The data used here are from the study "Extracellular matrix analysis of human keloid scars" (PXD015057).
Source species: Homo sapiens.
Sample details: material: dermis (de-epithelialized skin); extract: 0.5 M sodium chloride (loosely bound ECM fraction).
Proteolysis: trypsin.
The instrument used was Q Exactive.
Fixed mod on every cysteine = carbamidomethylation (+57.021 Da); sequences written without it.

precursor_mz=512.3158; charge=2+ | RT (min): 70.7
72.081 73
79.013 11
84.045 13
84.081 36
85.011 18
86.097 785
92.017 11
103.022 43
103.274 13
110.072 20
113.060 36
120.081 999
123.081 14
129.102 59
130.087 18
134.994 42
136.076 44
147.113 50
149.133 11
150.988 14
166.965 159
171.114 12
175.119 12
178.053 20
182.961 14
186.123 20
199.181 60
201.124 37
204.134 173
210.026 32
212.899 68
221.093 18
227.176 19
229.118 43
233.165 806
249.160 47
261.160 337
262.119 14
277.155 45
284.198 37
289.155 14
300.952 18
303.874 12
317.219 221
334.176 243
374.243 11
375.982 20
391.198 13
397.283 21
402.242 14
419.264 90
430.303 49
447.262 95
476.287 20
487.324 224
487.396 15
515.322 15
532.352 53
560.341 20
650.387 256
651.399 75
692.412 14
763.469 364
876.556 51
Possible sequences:
  FLLYGLLGK - firm, 99%
Formula: C52H82N10O11
Precursor mass error: +0.6 ppm
Share of listed intensity explained: 82%
Assignments: y1 = 147.11; y2 = 204.13; y3 = 317.22; y4 = 430.30; y5 = 487.32; y6 = 650.39; y7 = 763.47; y8 = 876.56; b2 = 261.16; b3 = 374.24; y1-H2O = 129.10; y1-NH3 = 130.09; y2-H2O = 186.12; a2 = 233.17; internal GL = 171.11; internal LL-CO = 199.18; internal YG = 221.09; internal LL = 227.18; internal LY-CO = 249.16; internal LY = 277.16; internal GLL = 284.20; internal LYG = 334.18; internal LLYG = 447.26; Imm-K-NH3 = 84.08; Imm-L/I = 86.10; Imm-F = 120.08; Imm-Y = 136.08